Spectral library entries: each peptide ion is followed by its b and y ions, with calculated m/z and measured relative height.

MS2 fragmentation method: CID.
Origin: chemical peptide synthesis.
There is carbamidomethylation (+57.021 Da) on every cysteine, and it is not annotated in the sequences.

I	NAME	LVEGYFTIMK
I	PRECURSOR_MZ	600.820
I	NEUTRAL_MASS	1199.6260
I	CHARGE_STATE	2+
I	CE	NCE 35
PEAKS
988.48   100 (y8)
859.44   28 (y7)
213.16   19 (b2)
639.35   11 (y5)
492.29   7 (y4)
494.74   6 (y8++)
562.29   6 (b5)
802.42   6 (y6)
342.20   5 (b3)
544.28   4 (y9++)
709.36   4 (b6)
1054.53   4 (b9)
278.15   3 (y2)
391.24   2 (y3)
399.22   2 (b4)
810.40   2 (b7)
923.49   2 (b8)
1087.55   2 (y9)
END

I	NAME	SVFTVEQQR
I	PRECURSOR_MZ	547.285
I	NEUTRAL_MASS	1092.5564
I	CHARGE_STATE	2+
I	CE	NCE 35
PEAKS
454.24   100 (y7++)
560.28   59 (y4)
907.46   30 (y7)
760.39   26 (y6)
659.35   22 (y5)
431.24   14 (y3)
435.22   9 (b4)
334.18   7 (b3)
187.11   6 (b2)
534.29   6 (b5)
663.33   5 (b6)
791.39   5 (b7)
919.45   4 (b8)
175.12   2 (y1)
330.18   2 (y5++)
END

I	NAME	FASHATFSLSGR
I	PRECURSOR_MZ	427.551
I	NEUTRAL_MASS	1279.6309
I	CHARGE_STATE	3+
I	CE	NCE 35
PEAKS
319.17   100 (y3)
531.77   42 (y10++)
519.29   41 (y5)
432.26   25 (y4)
232.14   17 (y2)
567.29   15 (y11++)
260.15   13 (y5++)
381.68   13 (b7++)
762.36   13 (b7)
333.68   11 (y6++)
481.74   11 (b9++)
615.29   11 (b6)
216.63   10 (y4++)
219.11   10 (b2)
666.36   10 (y6)
525.26   9 (b10++)
849.39   9 (b8)
308.15   8 (b6++)
514.24   5 (b5)
384.21   3 (y7++)
175.12   2 (y1)
419.72   2 (y8++)
443.20   2 (b4)
257.62   1 (b5++)
553.77   1 (b11++)
END